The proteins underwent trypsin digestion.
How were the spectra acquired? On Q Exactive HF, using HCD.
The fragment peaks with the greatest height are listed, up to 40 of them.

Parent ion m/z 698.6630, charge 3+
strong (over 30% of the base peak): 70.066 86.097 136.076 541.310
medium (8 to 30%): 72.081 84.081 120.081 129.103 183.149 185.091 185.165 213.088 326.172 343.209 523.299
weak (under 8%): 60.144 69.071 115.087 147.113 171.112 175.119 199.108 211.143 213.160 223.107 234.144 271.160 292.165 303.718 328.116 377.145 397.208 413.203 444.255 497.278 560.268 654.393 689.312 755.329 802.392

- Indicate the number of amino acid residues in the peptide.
  It contains 17 residues.

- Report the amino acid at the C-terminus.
  Lysine, i.e. K.

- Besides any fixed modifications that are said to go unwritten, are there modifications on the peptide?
  No modification to report.

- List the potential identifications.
  YKNDFSPIDPDLEYYSK
Assignment confidence: 99%

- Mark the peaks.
  147.113 -> y_1; 234.144 -> y_2; 397.208 -> y_3; 199.108 -> y_3 2+; 560.268 -> y_4; 689.312 -> y_5; 802.392 -> y_6; 292.165 -> b_2; 755.329 -> b_6; 129.103 -> y_1-H2O; 183.149 -> int(PI-CO); 185.091 -> int(SP); 211.143 -> int(PI); 213.088 -> int(DP); 326.172 -> int(PID); 328.116 -> int(DPD); 377.145 -> int(NDF); 413.203 -> int(SPID); 70.066 -> Imm-P; 84.081 -> Imm-K-NH3; 86.097 -> Imm-L/I; 120.081 -> Imm-F; 136.076 -> Imm-Y

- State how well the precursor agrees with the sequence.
  We calculate m/z 698.6616, so the error is +2.0 ppm.

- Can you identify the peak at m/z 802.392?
  The ion y_6 accounts for m/z 802.392: the last 6 residues (LEYYSK), charge 1+.

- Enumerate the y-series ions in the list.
  y1, y2, y3, y4, y5 and y6.